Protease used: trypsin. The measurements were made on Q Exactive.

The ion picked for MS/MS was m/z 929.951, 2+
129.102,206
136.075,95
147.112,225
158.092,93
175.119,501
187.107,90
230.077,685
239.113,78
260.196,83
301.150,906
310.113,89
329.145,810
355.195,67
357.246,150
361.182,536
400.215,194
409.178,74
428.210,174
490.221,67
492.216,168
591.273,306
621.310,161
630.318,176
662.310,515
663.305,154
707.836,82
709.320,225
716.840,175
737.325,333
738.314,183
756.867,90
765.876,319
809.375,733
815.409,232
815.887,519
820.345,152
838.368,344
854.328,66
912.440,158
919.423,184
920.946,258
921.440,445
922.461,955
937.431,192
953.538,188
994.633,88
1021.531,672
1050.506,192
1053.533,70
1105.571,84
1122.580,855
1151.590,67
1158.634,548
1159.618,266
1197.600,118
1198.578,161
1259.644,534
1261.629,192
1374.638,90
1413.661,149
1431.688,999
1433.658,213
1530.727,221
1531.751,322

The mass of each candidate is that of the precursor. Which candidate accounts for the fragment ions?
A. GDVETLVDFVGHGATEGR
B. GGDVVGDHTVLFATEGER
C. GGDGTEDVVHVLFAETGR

Option: B; peptide: GGDVVGDHTVLFATEGER.

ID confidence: very high, 99%
Peak annotations: 1431.688 -> y13, 922.461 -> y8, 301.150 -> a4, 1122.580 -> y10, 329.145 -> b4, 809.375 -> y7, 230.077 -> b3, 1021.531 -> y9, 361.182 -> y3, 1259.644 -> y11, 662.310 -> y6, 175.119 -> y1, 921.440 -> precursor-NH3++, 838.368 -> b9, 737.325 -> b8, 765.876 -> y14++, 591.273 -> y5, 920.946 -> precursor-H2O++, 815.409 -> y15++, 709.320 -> a8, 1530.727 -> y14, 400.215 -> a5, 1050.506 -> b11, 937.431 -> b10, 919.423 -> b10-H2O, 630.318 -> y11++, 428.210 -> b5, 621.310 -> y11-H2O++, 820.345 -> b9-H2O, 1413.661 -> y13-H2O, 1197.600 -> b12, 158.092 -> y1-NH3, 756.867 -> y14-H2O++, 1374.638 -> y12, 310.113 -> internal GDH, 1105.571 -> y10-NH3, 707.836 -> y13-NH3++, 239.113 -> internal HT, 490.221 -> y4